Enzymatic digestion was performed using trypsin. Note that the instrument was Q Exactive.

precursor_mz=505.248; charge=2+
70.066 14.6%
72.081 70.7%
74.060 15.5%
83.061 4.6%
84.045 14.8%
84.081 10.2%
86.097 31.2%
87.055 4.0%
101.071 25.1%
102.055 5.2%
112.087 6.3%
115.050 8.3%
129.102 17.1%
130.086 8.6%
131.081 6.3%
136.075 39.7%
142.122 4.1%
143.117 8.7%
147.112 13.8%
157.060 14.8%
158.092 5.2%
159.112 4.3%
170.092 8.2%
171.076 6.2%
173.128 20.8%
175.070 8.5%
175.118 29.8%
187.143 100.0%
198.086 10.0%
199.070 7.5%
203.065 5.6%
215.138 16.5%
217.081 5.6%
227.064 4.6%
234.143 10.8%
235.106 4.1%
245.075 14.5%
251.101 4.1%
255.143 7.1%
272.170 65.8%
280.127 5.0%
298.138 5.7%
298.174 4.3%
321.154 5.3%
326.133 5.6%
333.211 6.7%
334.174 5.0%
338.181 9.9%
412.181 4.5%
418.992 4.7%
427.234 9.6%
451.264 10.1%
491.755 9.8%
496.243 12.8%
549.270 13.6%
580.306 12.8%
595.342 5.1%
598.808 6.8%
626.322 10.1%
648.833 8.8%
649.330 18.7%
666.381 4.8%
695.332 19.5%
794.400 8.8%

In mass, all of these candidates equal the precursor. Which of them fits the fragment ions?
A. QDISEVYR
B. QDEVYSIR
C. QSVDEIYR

C fits best. The matched b and y ions number 2 for A, 1 for B and 6 for C.

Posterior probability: 99%
Identified fragments:
- 175.118: y1
- 338.181: y2
- 451.264: y3
- 580.306: y4
- 695.332: y5
- 794.400: y6
- 158.092: y1-NH3
- 321.154: y2-NH3
- 198.086: b2-H2O
- 199.070: b2-NH3
- 298.138: b3-NH3
- 412.181: b4-H2O
- 101.071: a1
- 496.243: p-H2O^2
- 72.081: Imm-V
- 84.045: Imm-E-H2O
- 86.097: Imm-L/I
- 102.055: Imm-E
- 112.087: Imm-R-NH3
- 136.075: Imm-Y